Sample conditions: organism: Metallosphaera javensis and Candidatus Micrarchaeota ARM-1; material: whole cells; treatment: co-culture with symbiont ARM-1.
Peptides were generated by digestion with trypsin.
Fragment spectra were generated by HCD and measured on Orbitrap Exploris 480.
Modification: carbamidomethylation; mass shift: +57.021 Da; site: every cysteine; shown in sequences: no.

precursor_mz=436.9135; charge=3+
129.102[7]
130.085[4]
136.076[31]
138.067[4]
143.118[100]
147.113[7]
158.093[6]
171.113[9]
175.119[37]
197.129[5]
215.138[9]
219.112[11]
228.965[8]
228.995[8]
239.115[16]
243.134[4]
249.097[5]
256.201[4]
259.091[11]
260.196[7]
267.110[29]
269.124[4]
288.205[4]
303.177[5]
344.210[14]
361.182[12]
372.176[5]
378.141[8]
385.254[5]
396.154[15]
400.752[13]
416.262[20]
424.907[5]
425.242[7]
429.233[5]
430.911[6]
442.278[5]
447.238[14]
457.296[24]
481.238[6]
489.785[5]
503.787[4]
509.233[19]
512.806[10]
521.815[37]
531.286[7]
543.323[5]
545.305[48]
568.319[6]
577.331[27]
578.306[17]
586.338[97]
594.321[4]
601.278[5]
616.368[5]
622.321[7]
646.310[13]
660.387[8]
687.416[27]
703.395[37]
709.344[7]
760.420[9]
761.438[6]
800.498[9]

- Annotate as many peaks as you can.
  158.093: y1-NH3
175.119: y1
215.138: internal EL-CO
239.115: a2
243.134: internal EL
249.097: b2-H2O
256.201: internal LK[Methyl]
259.091: internal EE
267.110: b2
303.177: y2
344.210: y5++
372.176: internal EEL
378.141: b3-H2O
396.154: b3
400.752: y6++
416.262: y3
430.911: parent-H2O+++
447.238: b7++
457.296: y7++
481.238: a4
503.787: b8++
509.233: b4
512.806: y8-H2O++
521.815: y8++
545.305: y4
577.331: y9-H2O++
586.338: y9++
594.321: a5
622.321: b5
687.416: y5
800.498: y6

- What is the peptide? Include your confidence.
  HEELLK[Methyl]ELQR
Posterior probability: 90%